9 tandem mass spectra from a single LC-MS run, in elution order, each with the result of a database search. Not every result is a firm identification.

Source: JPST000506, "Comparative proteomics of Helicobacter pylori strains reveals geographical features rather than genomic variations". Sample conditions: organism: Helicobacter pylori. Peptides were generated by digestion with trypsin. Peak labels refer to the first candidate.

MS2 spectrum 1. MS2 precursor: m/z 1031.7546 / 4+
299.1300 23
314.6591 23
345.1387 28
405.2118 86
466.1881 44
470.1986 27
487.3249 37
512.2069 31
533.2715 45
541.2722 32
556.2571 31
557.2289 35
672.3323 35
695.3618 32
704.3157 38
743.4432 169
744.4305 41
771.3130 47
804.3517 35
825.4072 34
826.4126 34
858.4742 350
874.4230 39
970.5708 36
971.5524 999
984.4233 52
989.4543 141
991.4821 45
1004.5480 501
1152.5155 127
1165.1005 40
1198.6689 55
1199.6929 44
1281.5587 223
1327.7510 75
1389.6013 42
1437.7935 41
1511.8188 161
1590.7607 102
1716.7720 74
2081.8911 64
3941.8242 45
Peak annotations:
345.1387: int. SEQ
405.2118: int. IQY
470.1986: b6-18
487.3249: y4
533.2715: int. QYLQ
557.2289: b7-18
743.4432: y7
804.3517: b10
858.4742: y8
971.5524: y9
1389.6013: b16
1511.8188: y14
Leading candidate: NGTSGASGATGQNGQTYSEQAIQYLQGQQNILN[+0.9840]NAANLLK (prob. 0.45); NGTSGASGATGQNGQTYSEQAIQYLQGQQNILNN[+0.9840]AANLLK (prob. 0.10)

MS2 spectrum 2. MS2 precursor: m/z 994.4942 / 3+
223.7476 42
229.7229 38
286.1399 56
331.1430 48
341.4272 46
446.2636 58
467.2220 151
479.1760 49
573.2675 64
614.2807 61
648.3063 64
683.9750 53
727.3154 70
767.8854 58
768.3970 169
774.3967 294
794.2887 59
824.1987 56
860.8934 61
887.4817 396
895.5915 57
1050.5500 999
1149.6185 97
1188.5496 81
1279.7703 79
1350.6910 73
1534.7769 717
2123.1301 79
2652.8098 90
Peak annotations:
286.1399: b3-18
331.1430: int. IC[+57.0215]G
446.2636: y4
614.2807: b5
767.8854: y15^2
774.3967: y7
887.4817: y8
1050.5500: y9
1149.6185: y10
1350.6910: y13
1534.7769: y15
Leading candidate: TTTFYM[+15.9949]IC[+57.0215]GLLEPSGGSVYLNDVDLAK as its M+1 isotope (prob. 0.90)
PTMs: oxidation on M6 and carbamidomethylation on C8; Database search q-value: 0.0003

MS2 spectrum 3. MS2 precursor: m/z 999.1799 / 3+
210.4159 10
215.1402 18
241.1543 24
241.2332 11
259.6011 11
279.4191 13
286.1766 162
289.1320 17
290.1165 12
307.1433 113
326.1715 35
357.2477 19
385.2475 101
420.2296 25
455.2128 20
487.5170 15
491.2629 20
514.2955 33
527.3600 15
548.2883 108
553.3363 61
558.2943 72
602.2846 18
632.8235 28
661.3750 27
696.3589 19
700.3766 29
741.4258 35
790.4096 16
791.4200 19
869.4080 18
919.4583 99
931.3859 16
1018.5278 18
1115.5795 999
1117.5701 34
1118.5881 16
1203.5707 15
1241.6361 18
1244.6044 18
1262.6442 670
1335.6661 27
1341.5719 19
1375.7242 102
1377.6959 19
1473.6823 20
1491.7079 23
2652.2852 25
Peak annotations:
286.1766: b3
289.1320: y2-18
290.1165: y2-17
307.1433: y2
357.2477: a4
385.2475: b4
420.2296: y3
491.2629: y4
548.2883: y5
553.3363: b6-18
661.3750: y6
700.3766: b7-18
790.4096: y7
791.4200: y7 isotope
919.4583: y8
1203.5707: b11
1473.6823: b14-17
Leading candidate: TALVSVM[+15.9949]WANNETGLIFPIEEIGAIC[+57.0215]K as its M+3 isotope (prob. 0.90)
PTMs: oxidation on M7 and carbamidomethylation on C26; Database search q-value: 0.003; From protein: Cysteine desulfurase IscS (iscS, O25008); Species: Helicobacter pylori

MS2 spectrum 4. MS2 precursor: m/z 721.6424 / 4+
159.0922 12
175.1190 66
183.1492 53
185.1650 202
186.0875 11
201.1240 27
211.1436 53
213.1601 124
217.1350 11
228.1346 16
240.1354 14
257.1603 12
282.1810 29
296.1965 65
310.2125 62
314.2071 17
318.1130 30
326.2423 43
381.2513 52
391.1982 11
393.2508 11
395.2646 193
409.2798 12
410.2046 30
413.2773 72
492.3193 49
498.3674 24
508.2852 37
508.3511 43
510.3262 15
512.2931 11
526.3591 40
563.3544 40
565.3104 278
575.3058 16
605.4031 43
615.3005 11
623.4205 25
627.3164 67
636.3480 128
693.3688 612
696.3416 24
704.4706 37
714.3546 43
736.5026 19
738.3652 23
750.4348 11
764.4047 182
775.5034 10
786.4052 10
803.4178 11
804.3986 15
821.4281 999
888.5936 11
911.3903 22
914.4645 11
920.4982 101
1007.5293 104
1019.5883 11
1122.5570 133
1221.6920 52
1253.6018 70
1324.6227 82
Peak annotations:
175.1190: y1
185.1650: a2
186.0875: int. GAG
213.1601: b2
228.1346: int. VGA
296.1965: int. LSL-18
310.2125: int. PLV
314.2071: int. LSL
326.2423: b3
381.2513: int. PLVA
391.1982: int. GSFV
395.2646: b4-18
413.2773: b4
498.3674: a5
508.3511: b5-18
526.3591: b5
605.4031: b6-18
623.4205: b6
627.3164: y11-17^2
736.5026: b7
888.5936: b9-18
914.4645: y18^2
Leading candidate: LVLSLPLVAM[+15.9949]DSVGAGAGSFVRIDPHSR as its M+3 isotope (prob. 0.85)
PTMs: oxidation on M10; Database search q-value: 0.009

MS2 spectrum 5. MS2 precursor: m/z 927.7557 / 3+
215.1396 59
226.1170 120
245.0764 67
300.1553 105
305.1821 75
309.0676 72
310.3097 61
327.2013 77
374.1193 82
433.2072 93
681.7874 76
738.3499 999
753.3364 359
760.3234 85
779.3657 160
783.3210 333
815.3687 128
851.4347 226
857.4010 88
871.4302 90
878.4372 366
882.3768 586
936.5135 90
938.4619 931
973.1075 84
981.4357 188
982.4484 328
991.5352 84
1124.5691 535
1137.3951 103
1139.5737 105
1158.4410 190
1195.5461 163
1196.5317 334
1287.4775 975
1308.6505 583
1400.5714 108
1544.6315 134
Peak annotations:
245.0764: int. ED
305.1821: y3
374.1193: int. EDE
738.3499: y8
783.3210: b7
851.4347: y9
938.4619: y10
1124.5691: y12
1158.4410: b10
1195.5461: b23^2
1287.4775: b11
1400.5714: b12
1544.6315: b14
Leading candidate: C[+57.0215]GGHFIQ[-17.0265]MEDEISGISVSLGASMSGTK (prob. 0.35)

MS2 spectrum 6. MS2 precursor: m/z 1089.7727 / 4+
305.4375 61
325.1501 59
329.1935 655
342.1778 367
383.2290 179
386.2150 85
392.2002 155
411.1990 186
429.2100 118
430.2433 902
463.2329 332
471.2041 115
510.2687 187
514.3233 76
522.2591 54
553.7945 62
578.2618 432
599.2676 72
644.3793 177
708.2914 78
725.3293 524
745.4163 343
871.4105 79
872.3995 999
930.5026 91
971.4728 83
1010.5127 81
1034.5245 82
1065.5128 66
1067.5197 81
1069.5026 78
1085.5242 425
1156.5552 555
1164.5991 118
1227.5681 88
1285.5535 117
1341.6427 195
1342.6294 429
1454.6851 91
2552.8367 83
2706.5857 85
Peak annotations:
383.2290: b4-18
392.2002: y3
463.2329: y4
471.2041: int. PNMQ
514.3233: b5
578.2618: y5
708.2914: y6-17
725.3293: y6
872.3995: y7
971.4728: y8
1085.5242: y9
1156.5552: y10
1164.5991: b11
1227.5681: y11
1341.6427: y12
1454.6851: y13
Leading candidate: VLSTIGSQTNYGTNTNFPNMQQQLTYLNAANVFFN[+0.9840]AMNK (prob. 0.90)
PTMs: deamidation on N35; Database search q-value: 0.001

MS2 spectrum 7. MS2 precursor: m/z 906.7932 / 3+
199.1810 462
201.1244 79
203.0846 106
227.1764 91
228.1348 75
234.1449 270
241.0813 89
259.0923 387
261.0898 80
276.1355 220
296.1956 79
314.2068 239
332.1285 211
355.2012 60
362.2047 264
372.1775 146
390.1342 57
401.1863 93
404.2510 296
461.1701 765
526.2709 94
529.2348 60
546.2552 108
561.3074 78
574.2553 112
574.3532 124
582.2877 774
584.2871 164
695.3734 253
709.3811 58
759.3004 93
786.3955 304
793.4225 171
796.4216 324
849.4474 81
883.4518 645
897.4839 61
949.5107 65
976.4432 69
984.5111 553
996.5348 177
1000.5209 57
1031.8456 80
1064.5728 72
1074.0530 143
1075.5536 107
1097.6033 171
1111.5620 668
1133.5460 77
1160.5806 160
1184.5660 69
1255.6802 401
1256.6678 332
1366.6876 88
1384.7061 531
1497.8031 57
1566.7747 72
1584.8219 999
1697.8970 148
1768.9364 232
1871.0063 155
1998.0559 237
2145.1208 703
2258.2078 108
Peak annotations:
203.0846: b2
228.1348: int. GIG
234.1449: y2
332.1285: b3
372.1775: int. EEI
390.1342: int. MEE
404.2510: y4
461.1701: b4
574.2553: b5
574.3532: y6
897.4839: y9
984.5111: y10
1097.6033: y11
1255.6802: y13
1366.6876: y14-18
1384.7061: y14
1497.8031: y15
Leading candidate: AMEEIFQAAIN[+0.9840]LEGTLSGEHGIGLSK as its M+2 isotope (prob. 0.40); AMEEIFQAAINLEGTLSGEHGIGLSK as its M+3 isotope (prob. 0.35); AMEEIFQ[+0.9840]AAINLEGTLSGEHGIGLSK as its M+2 isotope (prob. 0.15)
From protein: FAD-binding protein (AA977_02390, A0A1A9HC67); Species: Helicobacter pylori

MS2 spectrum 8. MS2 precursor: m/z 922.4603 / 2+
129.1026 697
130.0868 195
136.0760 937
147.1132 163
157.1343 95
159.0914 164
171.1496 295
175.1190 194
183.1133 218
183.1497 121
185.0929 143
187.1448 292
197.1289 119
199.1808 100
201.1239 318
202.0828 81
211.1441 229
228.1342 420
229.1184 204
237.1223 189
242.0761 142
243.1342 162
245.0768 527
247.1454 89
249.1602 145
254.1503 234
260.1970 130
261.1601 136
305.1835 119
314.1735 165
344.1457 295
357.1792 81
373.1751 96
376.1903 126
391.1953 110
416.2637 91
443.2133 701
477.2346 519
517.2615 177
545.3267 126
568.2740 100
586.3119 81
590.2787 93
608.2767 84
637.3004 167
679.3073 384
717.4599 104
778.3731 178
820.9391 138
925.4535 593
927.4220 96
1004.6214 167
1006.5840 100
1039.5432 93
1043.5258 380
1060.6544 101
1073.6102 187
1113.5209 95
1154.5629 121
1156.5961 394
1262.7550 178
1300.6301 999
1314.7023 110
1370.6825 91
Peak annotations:
129.1026: y1-18
130.0868: y1-17
147.1132: y1
171.1496: a2
314.1735: b3
344.1457: int. VDE
376.1903: int. EVF
443.2133: b4
477.2346: y5
568.2740: y11-18^2
608.2767: y6
679.3073: y7
778.3731: y8
925.4535: y9
1300.6301: y12
Leading candidate: VVDEVFDLFVAMGASDK as its M+2 isotope (prob. 0.99)
PTMs: none; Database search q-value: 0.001; From protein: Large ribosomal subunit assembly factor BipA (bipA, O25225); Species: Helicobacter pylori

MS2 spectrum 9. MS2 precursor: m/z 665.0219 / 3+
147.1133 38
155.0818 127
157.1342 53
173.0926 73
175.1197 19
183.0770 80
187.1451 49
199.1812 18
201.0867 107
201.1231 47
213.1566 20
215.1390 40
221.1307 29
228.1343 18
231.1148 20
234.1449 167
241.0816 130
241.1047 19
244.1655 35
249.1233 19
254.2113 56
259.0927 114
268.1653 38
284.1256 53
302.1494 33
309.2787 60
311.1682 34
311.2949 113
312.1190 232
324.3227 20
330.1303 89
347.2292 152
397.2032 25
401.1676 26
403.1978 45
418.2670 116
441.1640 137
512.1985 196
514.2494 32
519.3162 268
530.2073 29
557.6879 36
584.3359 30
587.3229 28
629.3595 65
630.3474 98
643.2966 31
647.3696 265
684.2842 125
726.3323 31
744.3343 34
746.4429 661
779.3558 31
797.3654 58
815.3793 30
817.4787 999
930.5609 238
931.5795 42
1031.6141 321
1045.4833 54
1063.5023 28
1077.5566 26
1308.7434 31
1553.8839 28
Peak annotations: no ion series assigned
Leading candidate: no confident match